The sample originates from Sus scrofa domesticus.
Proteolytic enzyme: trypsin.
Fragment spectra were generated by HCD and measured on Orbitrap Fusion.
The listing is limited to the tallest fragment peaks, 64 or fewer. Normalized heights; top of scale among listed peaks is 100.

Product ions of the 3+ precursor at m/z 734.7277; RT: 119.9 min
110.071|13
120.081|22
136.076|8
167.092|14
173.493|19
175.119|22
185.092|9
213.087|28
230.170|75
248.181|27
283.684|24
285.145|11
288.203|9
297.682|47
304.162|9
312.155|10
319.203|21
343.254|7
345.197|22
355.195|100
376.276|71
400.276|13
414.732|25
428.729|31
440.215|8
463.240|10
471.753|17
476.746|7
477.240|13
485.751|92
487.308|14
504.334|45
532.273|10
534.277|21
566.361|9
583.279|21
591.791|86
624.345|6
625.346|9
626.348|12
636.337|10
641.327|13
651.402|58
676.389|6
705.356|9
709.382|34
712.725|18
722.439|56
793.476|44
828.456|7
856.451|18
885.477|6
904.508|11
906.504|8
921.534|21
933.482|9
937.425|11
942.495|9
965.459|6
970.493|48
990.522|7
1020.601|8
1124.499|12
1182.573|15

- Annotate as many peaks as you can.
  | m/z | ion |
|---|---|
| 376.28 | y1 +K[TMT6plex] |
| 504.33 | y2 +Q |
| 651.40 | y3 +F |
| 722.44 | y4 +A |
| 793.48 | y5 +A |
| 921.53 | y6 +Q |
| 1020.60 | y7 +V |
| 343.25 | b1 +[TMT6plex]-L |
| 400.28 | b2 +G |
| 297.68 | b3++ +H[Carbamidomethyl] |
| 709.38 | b4 +D |
| 355.20 | b4++ |
| 856.45 | b5 +F |
| 428.73 | b5++ |
| 970.49 | b6 +N |
| 485.75 | b6++ |
| 534.28 | b7++ +P |
| 1182.57 | b8 +D |
| 591.79 | b8++ |
| 641.33 | b9++ +V |
| 705.36 | b10++ +Q |
| 487.31 | y2-NH3 |
| 904.51 | y6-NH3 |
| 476.75 | b6-H2O++ |
| 477.24 | b6-NH3++ |
| 583.28 | b8-NH3++ |
| 566.36 | a3 |
| 828.46 | a5 |
| 942.50 | a6 |
| 185.09 | int. PD-CO |
| 213.09 | int. PD |
| 312.16 | int. PDV |
| 440.22 | int. PDVQ |
| 110.07 | Imm-H |
| 120.08 | Imm-F |
| 230.17 | intact tag |

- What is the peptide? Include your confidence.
  [TMT6plex]-LGH[Carbamidomethyl]DFNPDVQAAFQK[TMT6plex]
P(correct): 90%

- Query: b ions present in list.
  b1, b2, b3, b4, b5, b6, b7, b8, b9 and b10.

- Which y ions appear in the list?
  y1, y2, y3, y4, y5, y6 and y7.

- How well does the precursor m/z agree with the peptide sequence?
  Calculated m/z 734.7284 implies an error of -1.0 ppm.